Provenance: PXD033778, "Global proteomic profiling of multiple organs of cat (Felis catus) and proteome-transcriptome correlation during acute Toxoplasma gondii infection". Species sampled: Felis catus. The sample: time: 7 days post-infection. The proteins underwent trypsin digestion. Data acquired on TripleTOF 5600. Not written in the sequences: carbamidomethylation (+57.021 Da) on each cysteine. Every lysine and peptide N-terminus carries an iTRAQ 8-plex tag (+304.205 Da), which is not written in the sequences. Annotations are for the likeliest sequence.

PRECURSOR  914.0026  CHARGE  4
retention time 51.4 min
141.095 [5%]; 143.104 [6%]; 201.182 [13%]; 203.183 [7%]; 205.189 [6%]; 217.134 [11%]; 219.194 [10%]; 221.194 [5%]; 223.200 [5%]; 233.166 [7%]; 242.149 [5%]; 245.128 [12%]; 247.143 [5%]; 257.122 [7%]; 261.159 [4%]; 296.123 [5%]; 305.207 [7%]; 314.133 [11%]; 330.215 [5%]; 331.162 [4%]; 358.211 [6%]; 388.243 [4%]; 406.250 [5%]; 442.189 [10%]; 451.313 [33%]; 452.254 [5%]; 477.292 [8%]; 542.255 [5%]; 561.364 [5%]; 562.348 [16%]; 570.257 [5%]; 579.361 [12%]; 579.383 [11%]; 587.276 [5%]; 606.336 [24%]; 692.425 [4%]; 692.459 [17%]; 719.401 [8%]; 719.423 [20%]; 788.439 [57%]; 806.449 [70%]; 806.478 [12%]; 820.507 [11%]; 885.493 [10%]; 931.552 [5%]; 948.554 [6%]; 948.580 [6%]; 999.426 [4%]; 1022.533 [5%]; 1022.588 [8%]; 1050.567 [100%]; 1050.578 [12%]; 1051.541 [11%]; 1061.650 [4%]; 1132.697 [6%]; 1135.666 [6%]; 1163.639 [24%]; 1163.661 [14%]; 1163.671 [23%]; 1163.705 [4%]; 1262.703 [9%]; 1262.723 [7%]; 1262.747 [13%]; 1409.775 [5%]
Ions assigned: 451.313 y1, 579.383 y2, 692.459 y3, 820.507 y4, 948.580 y5, 1061.650 y6, 1132.697 y7, 477.292 b2, 606.336 b3, 719.423 b4, 806.449 b5, 1050.578 b7, 1163.661 b8, 1262.723 b9, 1409.775 b10, 561.364 y2-H2O, 562.348 y2-NH3, 931.552 y5-NH3, 788.439 b5-H2O, 885.493 b6-H2O, 1135.666 a8, 217.134 PF-CO internal, 233.166 FI-CO internal, 242.149 LQ internal, 245.128 PF internal, 247.143 VF internal, 257.122 QQ internal, 261.159 FI internal, 296.123 PTD-H2O internal, 314.133 PTD internal, 358.211 PFI internal, 442.189 PTDQ internal
Match: TAELSPFIVFIAPTDQGAQTEALQQLQK
Confidence: 99%
Chemical formula: C151[13C]14H266N40[15N]2O50
Monoisotopic mass: 3651.9973 Da
Precursor error: -4.4 ppm
Explained intensity: 55%
Bonds covered: 15 of 27
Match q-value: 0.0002
Organism: Felis catus